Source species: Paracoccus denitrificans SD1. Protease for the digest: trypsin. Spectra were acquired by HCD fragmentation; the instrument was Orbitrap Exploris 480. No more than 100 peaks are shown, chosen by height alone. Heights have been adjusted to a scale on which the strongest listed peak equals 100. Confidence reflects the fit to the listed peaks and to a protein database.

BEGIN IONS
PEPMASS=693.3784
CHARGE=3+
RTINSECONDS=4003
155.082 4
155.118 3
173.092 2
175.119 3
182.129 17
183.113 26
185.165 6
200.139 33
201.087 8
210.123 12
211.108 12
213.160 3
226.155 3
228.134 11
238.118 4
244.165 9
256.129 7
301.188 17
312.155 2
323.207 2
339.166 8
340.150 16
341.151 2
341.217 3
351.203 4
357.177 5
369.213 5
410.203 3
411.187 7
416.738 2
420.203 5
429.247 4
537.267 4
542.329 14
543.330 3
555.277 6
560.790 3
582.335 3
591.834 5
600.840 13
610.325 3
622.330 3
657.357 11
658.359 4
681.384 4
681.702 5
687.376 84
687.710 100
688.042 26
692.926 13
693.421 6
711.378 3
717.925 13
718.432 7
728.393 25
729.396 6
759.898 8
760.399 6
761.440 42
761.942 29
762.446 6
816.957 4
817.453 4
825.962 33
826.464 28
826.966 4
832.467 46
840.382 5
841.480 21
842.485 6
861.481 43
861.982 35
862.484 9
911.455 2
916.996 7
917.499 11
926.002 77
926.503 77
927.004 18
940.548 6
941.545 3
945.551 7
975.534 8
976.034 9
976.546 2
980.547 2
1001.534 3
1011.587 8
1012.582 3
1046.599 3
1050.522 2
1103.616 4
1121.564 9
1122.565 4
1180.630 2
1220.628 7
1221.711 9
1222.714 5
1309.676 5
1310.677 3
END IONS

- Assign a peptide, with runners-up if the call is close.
  QVEAESGRPIAVLADLQGPK (very strong)

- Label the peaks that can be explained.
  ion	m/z
y2	244.17
y3	301.19
y4	429.25
y5	542.33
y6	657.36
y7	728.39
y8	841.48
y9	940.55
y10	1011.59
y12	1221.71
y14++	717.93
y15++	761.44
y16++	825.96
y17++	861.48
y18++	926.00
y19++	975.53
b2	228.13
b3	357.18
y2-H2O	226.16
y16-H2O++	816.96
y16-NH3++	817.45
y18-H2O++	917.00
b2-H2O	210.12
b2-NH3	211.11
b3-H2O	339.17
b3-NH3	340.15
b4-H2O	410.20
b4-NH3	411.19
b8-NH3	840.38
b8-H2O++	420.20
b10-NH3	1050.52
b11-NH3	1121.56
b11-H2O++	560.79
b12-NH3	1220.63
b12-H2O++	610.33
b15-H2O++	759.90
a2	200.14
p-H2O+++	687.38
internal GP	155.08
internal EA-CO	173.09
internal VL-CO	185.17
internal EA	201.09
internal VL	213.16
b3-NH3 isotope	341.15
y5 isotope	543.33
y6 isotope	658.36
p-H2O+++ isotope	687.71
p-H2O+++ 2nd isotope	688.04
y14++ isotope	718.43
y7 isotope	729.40
b15-H2O++ isotope	760.40
y15++ isotope	761.94
y15++ 2nd isotope	762.45
y16++ isotope	826.46
y16++ 2nd isotope	826.97
y8 isotope	842.49
y17++ isotope	861.98
y17++ 2nd isotope	862.48
y18-H2O++ isotope	917.50
y18++ isotope	926.50
y18++ 2nd isotope	927.00
y9 isotope	941.55
y19++ isotope	976.03
y10 isotope	1012.58
b11-NH3 isotope	1122.57
y12 isotope	1222.71

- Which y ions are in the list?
  y2, y3, y4, y5, y6, y7, y8, y9, y10, y12, y14, y15, y16, y17, y18 and y19.

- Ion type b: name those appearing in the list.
  b2 and b3.

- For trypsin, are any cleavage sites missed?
  None.